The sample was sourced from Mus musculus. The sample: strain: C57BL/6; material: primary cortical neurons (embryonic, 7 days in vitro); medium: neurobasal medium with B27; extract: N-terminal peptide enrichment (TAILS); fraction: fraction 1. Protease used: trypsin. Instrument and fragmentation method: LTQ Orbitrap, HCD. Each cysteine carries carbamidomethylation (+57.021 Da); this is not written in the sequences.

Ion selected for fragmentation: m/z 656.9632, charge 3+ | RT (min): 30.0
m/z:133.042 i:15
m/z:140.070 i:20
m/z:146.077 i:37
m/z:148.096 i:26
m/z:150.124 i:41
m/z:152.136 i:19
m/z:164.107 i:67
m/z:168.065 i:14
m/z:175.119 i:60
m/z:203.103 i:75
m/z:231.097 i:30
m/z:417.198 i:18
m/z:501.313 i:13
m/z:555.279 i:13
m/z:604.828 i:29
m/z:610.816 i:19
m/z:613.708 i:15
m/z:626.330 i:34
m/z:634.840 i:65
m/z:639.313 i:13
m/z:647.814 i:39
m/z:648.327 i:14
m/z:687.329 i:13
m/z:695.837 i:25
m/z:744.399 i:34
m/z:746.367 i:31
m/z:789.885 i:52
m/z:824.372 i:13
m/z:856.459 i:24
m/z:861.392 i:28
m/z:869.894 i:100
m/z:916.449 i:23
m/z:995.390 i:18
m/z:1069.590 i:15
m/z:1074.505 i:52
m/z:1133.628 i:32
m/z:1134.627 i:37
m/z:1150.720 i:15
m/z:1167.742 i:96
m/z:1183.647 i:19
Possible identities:
#1 TECSTCK(me2)GTGDNENLVR	strong, 90%
PTMs: dimethylation on K7
Theoretical neutral mass: 1967.8677 Da
Precursor mass error: +0.0 ppm
Intensity explained: 42%
Bond coverage: 9 of 16
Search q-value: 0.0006
From protein: PHD finger protein 14 (Phf14, Q9D4H9)
Location: 862-878
Taxon: Mus musculus
Observed mass: 1967.868 Da
Fragment assignments: 133.042 imm. C(cam); 175.119 y1; 203.103 a2; 231.097 b2; 501.313 y4; 687.329 y12-NH3++; 695.837 y12++; 744.399 y6; 746.367 y13++; 789.885 y14++; 861.392 y15-NH3++; 869.894 y15++; 916.449 y8; 1074.505 y10